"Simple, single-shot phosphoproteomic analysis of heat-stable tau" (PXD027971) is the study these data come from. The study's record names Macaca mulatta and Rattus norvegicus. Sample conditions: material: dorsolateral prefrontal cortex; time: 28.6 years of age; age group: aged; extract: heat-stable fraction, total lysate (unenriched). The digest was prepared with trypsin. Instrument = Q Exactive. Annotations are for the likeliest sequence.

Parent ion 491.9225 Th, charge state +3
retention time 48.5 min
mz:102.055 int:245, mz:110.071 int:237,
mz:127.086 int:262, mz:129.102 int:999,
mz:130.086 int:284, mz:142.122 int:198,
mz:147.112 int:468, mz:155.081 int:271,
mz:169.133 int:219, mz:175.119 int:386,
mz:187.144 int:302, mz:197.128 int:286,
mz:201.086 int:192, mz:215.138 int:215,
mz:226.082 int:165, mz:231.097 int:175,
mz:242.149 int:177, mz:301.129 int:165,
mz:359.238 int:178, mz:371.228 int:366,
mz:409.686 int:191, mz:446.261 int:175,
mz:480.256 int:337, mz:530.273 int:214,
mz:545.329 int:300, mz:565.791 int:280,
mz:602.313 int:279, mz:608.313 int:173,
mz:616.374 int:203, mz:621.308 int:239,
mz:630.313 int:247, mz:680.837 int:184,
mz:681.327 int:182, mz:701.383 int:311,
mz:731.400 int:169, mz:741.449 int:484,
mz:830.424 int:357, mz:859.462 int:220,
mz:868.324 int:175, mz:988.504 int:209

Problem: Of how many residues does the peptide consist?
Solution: Length: 13 residues.

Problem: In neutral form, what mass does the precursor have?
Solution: Take the m/z, subtract 1.00728, multiply what remains by 3, and you get 1472.746 Da.

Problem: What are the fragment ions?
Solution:
mz,ion
175.119,y1 +R
359.238,y3 +AI
616.374,y5 +KE
731.400,y6 +N[+0.9840]
859.462,y7 +Q
988.504,y8 +E
530.273,y9++ +A
565.791,y10++ +A
630.313,y11++ +E
680.837,y12++ +T
215.138,b2 +LT
621.308,y11-H2O++
197.128,b2-H2O
187.144,a2
102.055,imm E

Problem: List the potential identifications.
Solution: LTEAAEQN[+0.9840]KEAIR
Match confidence: 95%

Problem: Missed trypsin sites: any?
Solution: 1 found, after K9.

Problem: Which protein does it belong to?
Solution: Neurofilament medium polypeptide (Nefm, P12839, Rattus norvegicus), residues 298 to 310; the same sequence is also encoded elsewhere (other genes: 2).

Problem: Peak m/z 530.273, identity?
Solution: Ion y9++ is the peak at m/z 530.273: the last 9 residues (AEQNKEAIR), charge 2+.

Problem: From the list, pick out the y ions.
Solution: y1, y3, y5, y6, y7, y8, y9, y10, y11 and y12.